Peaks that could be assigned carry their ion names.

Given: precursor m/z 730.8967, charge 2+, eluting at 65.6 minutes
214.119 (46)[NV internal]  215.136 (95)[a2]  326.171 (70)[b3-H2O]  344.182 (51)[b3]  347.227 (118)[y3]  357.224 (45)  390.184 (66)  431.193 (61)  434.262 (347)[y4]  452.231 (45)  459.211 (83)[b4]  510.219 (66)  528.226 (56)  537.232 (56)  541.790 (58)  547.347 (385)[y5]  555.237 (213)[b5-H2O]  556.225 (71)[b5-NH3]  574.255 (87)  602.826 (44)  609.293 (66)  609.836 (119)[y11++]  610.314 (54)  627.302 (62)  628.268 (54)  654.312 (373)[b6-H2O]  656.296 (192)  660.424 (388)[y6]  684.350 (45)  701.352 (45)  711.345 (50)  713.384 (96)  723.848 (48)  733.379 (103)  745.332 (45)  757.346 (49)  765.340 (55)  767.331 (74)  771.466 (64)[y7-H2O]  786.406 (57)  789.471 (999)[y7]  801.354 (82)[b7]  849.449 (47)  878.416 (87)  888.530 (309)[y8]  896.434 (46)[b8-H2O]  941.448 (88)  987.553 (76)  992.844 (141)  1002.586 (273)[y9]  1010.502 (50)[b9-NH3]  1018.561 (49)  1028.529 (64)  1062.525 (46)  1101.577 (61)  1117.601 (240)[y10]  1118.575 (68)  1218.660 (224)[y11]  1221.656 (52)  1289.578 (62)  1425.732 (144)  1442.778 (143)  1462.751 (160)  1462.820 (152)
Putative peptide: ELTDNVELLSVTK, 99%
Chemical formula: C63H109N15O24; Monoisotopic mass: 1459.7770 Da; Backbone bonds with an ion: 9 of 12; Protein match: Starch-binding associating with outer membrane (SAMN05444388_101739, A0A1M5H851); Location: 195-207

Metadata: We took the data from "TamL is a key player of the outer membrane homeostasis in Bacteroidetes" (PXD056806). The sample was prepared from Flavobacterium johnsoniae. Sample conditions: medium: CYE medium. The digestion used trypsin. Measurements were performed with timsTOF Pro as the instrument.